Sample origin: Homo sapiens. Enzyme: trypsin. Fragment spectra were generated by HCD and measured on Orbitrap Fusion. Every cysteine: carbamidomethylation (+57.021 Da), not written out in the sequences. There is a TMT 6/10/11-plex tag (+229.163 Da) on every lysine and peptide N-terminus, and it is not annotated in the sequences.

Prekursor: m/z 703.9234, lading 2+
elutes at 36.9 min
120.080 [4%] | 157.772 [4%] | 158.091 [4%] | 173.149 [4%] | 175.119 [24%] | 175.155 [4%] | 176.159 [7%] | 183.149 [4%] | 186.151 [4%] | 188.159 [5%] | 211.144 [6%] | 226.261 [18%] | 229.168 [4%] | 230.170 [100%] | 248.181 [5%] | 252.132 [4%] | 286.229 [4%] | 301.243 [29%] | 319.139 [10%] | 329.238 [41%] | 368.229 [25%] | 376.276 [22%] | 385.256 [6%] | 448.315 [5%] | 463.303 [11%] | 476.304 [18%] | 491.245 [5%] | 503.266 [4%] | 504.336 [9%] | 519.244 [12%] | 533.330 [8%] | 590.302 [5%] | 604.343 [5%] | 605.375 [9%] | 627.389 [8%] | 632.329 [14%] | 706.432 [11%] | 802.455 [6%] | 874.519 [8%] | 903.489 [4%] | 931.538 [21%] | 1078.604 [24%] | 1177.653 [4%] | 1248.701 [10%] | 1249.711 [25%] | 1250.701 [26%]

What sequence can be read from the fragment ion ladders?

The neutral mass calculated from the precursor m/z 703.9234 and charge 2+ is 1405.832 Da.

y series read C-terminus first; origin at water plus a proton (19.018):
y1 376.276: +357.258 = K(+229.16)
y2 504.336: +128.060 = Q
y3 605.375: +101.039 = T
y4 706.432: +101.057 = T
y6 874.519: +168.087 = perhaps A + P (order unknown)
y7 931.538: +57.019 = G
y8 1078.604: +147.066 = F
Going from the last y ion to the whole peptide (MH+): 328.24 = V with the terminal +229.16

b ladder, read from the N-terminal end, beginning with a proton (1.007):
b1 329.238: +328.231 = V with the terminal +229.16
b2 476.304: +147.066 = F
b3 533.330: +57.026 = G
b? 802.455: +269.125 = residues left unassigned
From the final b ion to the whole peptide (MH+ minus water): 586.37 = residues left unassigned

What the steps support is VFG(168.087 Da)TTQK; they leave the rest open.

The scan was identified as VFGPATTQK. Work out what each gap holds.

Gap 168.087 -> PA (168.090)
Total: 1405.833 Da calculated, 1405.832 Da from the precursor.

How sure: confident, 99%
Fragment assignments: 120.08 -> immonium F, 230.17 -> whole tag, 301.24 -> a1, 329.24 -> b1, 376.28 -> y1, 448.32 -> a2, 476.30 -> b2, 504.34 -> y2, 533.33 -> b3, 605.38 -> y3, 706.43 -> y4, 802.46 -> b6, 874.52 -> y6, 931.54 -> y7, 1078.60 -> y8